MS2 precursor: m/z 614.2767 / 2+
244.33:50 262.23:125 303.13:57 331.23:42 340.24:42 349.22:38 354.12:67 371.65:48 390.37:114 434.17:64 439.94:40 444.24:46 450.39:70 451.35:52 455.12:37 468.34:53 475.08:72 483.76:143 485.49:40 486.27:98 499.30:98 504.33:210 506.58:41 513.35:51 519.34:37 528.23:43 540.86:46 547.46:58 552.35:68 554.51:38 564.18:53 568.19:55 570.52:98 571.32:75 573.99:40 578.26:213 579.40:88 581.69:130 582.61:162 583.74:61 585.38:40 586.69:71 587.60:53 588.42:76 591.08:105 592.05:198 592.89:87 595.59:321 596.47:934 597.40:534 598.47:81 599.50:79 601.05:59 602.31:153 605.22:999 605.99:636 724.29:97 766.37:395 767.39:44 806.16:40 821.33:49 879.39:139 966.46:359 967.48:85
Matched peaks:
| m/z | ion |
|---|---|
| 303.13 | y2 +QR |
| 390.37 | y3 +S |
| 504.33 | y4 +N |
| 766.37 | y6 +M(+15.99)D |
| 879.39 | y7 +I |
| 966.46 | y8 +S |
| 483.76 | y8++ |
| 262.23 | b2 +FN |
| 349.22 | b3 +S |
| 724.29 | b6 +IM(+15.99)D |
| 486.27 | y4-H2O |
| 602.31 | y5-NH3 |
| 331.23 | b3-H2O |
| 444.24 | b4-H2O |
| 821.33 | b7-NH3 |
| 605.22 | precursor-H2O++ |
| 767.39 | y6 13C |
| 967.48 | y8 13C |
Proposed peptides: {"FNSIM(+15.99)DNSQR": 0.99}
Molecular formula: C49H78N16O19S; Monoisotopic mass: 1226.5350 Da; Share of listed intensity explained: 37%; Cleavages seen: 6 of 9; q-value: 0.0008; Organism: Magallana gigas; Neutral mass: 1226.539 Da; Residues whose order the peaks leave open: F1-N2, M5-D6, Q9-R10

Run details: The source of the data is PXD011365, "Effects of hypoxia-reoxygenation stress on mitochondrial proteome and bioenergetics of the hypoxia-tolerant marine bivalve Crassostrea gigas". The sample was obtained from Magallana gigas. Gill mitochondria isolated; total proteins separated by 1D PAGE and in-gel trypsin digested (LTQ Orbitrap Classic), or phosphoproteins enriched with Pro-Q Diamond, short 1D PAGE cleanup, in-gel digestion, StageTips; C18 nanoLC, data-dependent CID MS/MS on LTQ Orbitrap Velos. Sample details: material: gill mitochondria. Digestion: trypsin. The data were collected using CID fragmentation. Fragment tolerance: 0.5 m/z.